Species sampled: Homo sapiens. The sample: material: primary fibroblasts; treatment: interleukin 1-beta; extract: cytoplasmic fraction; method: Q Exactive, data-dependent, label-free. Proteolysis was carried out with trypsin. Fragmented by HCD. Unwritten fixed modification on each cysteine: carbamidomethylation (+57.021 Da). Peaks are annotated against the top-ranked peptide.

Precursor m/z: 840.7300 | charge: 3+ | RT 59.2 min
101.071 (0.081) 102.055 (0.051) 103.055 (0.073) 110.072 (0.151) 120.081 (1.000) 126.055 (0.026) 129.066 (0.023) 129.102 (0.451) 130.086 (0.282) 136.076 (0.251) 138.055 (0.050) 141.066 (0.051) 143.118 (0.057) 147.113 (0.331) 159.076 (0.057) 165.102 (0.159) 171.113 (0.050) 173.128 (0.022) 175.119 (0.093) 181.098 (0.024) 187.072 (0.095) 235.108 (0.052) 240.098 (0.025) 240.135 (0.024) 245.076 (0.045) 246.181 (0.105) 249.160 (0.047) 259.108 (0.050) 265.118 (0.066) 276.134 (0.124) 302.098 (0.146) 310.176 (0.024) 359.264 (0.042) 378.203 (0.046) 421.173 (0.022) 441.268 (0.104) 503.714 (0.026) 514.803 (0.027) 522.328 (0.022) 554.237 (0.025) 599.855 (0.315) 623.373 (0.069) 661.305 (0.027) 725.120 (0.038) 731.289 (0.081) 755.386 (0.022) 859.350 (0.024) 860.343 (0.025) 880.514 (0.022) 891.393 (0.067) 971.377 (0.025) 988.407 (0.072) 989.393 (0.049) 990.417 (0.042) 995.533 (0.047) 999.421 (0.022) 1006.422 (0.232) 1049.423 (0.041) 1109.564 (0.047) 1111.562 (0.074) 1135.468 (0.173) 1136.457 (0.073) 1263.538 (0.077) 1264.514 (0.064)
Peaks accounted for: {"147.11": "y1 +K", "246.18": "y2 +V", "359.26": "y3 +L", "522.33": "y4 +Y", "623.37": "y5 +T", "880.51": "y7 +EK", "995.53": "y8 +D", "276.13": "b2 +FQ", "661.31": "b5 +NDR", "891.39": "b7 +TE", "1006.42": "b8 +D", "503.71": "b8^2", "1135.47": "b9 +E", "999.42": "b16^2", "129.10": "y1-H2O", "130.09": "y1-NH3", "259.11": "b2-NH3", "988.41": "b8-H2O", "989.39": "b8-NH3", "990.42": "b16-H2O^2", "245.08": "internal ED", "265.12": "internal TY", "378.20": "internal TYL", "101.07": "imm. Q", "102.06": "imm. E", "120.08": "imm. F", "136.08": "imm. Y"}
Putative peptide: FQNDRTEDEQFNDEKTYLVK isolated at M+1, 0.90
Molecular formula: C109H163N29O40
Taxon: Homo sapiens
Order not fixed by the main ion series: F1-Q2, N3-R5, T6-E7, Q10-N12, E14-K15